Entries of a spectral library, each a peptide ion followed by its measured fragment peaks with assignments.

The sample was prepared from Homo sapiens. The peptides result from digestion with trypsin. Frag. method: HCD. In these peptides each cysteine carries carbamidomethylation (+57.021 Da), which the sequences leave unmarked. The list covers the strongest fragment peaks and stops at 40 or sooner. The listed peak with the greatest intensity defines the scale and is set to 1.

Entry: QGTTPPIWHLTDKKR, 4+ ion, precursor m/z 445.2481
```
110.072	0.197 [imm H]
120.081	0.072
129.102	0.201
136.076	0.045
149.045	0.131
157.134	0.121
159.091	0.107 [imm W]
167.055	0.166
175.119	0.203 [y1]
183.149	0.090
185.092	0.047
186.087	0.082 [b2]
207.645	0.064 [y3-17^2+]
211.144	0.047
216.158	0.058 [y3^2+]
220.119	0.051
223.155	0.045
225.043	0.062
251.150	0.053
303.213	0.089 [y2]
324.145	0.079
326.146	0.063
341.017	0.156
342.997	0.048
352.162	0.056
359.028	1.000
370.172	0.094 [b4-18]
406.186	0.112
429.088	0.049
431.309	0.094 [y3]
434.256	0.146
449.268	0.107 [y7^2+]
464.269	0.056 [y11^3+]
505.254	0.064
542.306	0.109 [y8^2+]
647.379	0.256 [y5]
760.467	0.156 [y6]
770.450	0.069
867.504	0.108
897.525	0.076 [y7]
```
How sure: 99%

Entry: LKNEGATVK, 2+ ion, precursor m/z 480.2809
```
120.081	0.057
129.102	1.000 [y1-18]
130.086	0.216 [y1-17]
136.076	0.042
143.118	0.028
147.113	0.405 [y1]
161.129	0.028
168.077	0.047
186.088	0.026
200.140	0.025
207.113	0.220
218.150	0.124
225.160	0.026 [b2-17]
228.171	0.037 [y2-18]
230.114	0.024 [int(GAT)]
234.124	0.082
235.108	0.350
242.187	0.041 [b2]
244.093	0.041
246.182	0.354 [y2]
262.119	0.073
294.182	0.029
301.115	0.030 [int(NEG)]
333.156	0.070
347.229	0.045 [y3]
372.151	0.030 [int(NEGA)]
409.245	0.044
455.189	0.036
461.251	0.044
462.231	0.089
463.238	0.111
473.200	0.029
475.288	0.073 [y5]
604.330	0.048 [y6]
659.374	0.030
700.362	0.031 [y7-18]
718.374	0.260 [y7]
774.388	0.024
817.439	0.037
846.470	0.035 [y8]
```
How sure: 99%